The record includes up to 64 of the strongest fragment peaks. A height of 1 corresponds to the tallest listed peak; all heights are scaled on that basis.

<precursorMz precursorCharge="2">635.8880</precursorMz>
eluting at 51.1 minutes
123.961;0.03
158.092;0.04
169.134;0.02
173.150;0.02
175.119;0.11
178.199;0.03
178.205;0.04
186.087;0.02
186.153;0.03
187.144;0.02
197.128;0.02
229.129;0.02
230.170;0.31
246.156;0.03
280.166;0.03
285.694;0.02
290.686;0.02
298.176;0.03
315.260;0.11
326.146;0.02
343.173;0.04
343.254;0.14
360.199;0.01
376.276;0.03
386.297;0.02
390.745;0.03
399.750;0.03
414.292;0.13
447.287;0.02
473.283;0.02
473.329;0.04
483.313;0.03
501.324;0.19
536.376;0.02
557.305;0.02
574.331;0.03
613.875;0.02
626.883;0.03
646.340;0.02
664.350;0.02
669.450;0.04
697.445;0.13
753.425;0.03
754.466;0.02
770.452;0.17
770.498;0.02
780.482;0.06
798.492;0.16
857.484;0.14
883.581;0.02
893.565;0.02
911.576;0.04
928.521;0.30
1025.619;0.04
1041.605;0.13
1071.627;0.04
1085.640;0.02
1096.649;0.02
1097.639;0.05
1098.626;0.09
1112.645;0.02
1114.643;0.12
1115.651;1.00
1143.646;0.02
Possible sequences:
1. [TMT6plex]-LASPVTLNAR, probability 99%
Mods: a TMT 6/10/11-plex tag on the N-terminus
Elemental formula: C53[13C]4H100N15[15N]O16
Monoisotopic mass: 1269.7608 Da
Bond coverage: 8 of 9
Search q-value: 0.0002
Measured neutral mass: 1269.761 Da
Order not fixed by the main ion series: P4-V5
Peaks accounted for: tag ion at 230.170, y9 at 928.521, b3 at 501.324, y7 at 770.452, b6 at 798.492, y8 at 857.484, b1 at 343.254, b5 at 697.445, b2 at 414.292, y1 at 175.119, a1 at 315.260, b6-H2O at 780.482, b8 at 1025.619, y3-NH3 at 343.173, b7 at 911.576, a3 at 473.329, a5 at 669.450, y1-NH3 at 158.092, b3-H2O at 483.313, parent-H2O^2 at 626.883, y7-NH3 at 753.425, y2 at 246.156, y5 at 574.331, internal PVT-H2O at 280.166, internal PVT at 298.176, a2 at 386.297, y2-NH3 at 229.129, y4 at 473.283, b9 at 1096.649, internal PV-CO at 169.134, b7-H2O at 893.565, a6 at 770.498, internal PV at 197.128, a7 at 883.581, internal NA at 186.087, y5-NH3 at 557.305, y3 at 360.199

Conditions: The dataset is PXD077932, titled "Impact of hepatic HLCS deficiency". Species of origin: Mus musculus. The sample: run type: fraction series; material: liver; genotype: Hlcs floxed; time: 24 h fasted; tmt mix: eGFP-injected control and iCre-injected Hlcs liver knockout; fraction: 7. The proteins underwent trypsin digestion. Spectra from Orbitrap Fusion Lumos, fragmentation method HCD.